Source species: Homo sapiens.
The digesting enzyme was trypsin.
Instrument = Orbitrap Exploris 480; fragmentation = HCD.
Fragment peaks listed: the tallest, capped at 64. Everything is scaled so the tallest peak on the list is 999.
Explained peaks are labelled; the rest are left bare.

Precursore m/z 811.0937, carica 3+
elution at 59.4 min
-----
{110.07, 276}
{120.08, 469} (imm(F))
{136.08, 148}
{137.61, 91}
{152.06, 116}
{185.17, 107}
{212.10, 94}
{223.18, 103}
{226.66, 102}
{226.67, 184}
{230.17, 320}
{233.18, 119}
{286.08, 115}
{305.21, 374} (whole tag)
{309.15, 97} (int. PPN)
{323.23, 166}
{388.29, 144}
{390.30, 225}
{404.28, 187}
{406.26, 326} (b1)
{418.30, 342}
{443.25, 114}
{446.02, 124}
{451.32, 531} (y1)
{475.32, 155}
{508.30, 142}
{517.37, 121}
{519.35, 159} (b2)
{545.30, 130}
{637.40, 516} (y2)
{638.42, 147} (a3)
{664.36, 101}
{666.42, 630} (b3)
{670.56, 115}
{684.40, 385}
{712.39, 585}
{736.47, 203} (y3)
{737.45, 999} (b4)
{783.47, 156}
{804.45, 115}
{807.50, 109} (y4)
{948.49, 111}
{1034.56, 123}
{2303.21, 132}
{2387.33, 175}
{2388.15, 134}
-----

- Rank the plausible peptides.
  [TMTpro]-TIFAPPNTSDM[Oxidation]EAVWK[TMTpro] (0.99)

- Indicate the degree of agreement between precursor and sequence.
  With a calculated m/z of 811.0990, the error comes to -6.5 ppm.

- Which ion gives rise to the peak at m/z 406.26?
  What appears at m/z 406.26 is b1, namely the first residue (T), charge 1+.